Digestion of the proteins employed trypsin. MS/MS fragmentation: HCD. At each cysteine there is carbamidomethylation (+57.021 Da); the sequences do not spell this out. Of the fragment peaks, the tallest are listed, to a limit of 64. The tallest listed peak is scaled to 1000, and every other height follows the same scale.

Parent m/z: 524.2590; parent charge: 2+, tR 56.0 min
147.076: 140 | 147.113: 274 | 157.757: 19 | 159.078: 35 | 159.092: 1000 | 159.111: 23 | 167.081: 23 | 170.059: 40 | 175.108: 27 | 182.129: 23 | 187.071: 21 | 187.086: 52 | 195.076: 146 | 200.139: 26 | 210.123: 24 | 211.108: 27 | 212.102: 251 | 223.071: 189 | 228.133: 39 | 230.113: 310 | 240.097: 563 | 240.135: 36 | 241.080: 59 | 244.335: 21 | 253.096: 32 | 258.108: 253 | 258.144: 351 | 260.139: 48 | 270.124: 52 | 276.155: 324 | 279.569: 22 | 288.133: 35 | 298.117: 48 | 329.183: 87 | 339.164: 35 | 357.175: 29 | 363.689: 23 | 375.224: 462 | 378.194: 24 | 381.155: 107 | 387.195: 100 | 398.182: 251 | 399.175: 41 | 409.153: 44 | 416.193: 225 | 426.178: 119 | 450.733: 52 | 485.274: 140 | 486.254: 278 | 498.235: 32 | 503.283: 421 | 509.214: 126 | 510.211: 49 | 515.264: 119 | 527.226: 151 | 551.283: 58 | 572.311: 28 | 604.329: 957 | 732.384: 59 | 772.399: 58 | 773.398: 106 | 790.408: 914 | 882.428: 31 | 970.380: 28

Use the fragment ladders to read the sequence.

The 2+ precursor at m/z 524.2590 corresponds to a neutral mass of 1046.503 Da.

y series, read from the C-terminus, starting from water plus a proton (19.018):
y1 147.113: +128.095 = K
y2 276.155: +129.042 = E
y3 375.224: +99.069 = V
y4 503.283: +128.059 = Q
y5 604.329: +101.046 = T
y6 790.408: +186.079 = W
Last y -> MH+ (whole peptide): 257.10 = maybe A + W, or C(+57.02) + P, or E + Q; order not shown

So far the sequence reads [257.10]WTQVEK, with masses in place of the unread parts.

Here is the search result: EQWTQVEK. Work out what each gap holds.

EQ weighs 257.101, for the gap of 257.10.
The peptide's calculated mass is 1046.503 Da.

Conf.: high
Assignments: 147.113 is y1; 276.155 is y2; 375.224 is y3; 503.283 is y4; 604.329 is y5; 790.408 is y6; 258.108 is b2; 258.144 is y2-H2O; 485.274 is y4-H2O; 486.254 is y4-NH3; 772.399 is y6-H2O; 387.195 is y6-NH3(2+); 450.733 is y7-H2O(2+); 240.097 is b2-H2O; 241.080 is b2-NH3; 426.178 is b3-H2O; 527.226 is b4-H2O; 230.113 is a2; 416.193 is a3; 200.139 is QV-CO internal; 228.133 is QV internal; 260.139 is WT-CO internal; 270.124 is WT-H2O internal; 288.133 is WT internal; 329.183 is TQV internal; 339.164 is QVE-H2O internal; 357.175 is QVE internal; 515.264 is WTQV internal; 159.092 is immonium W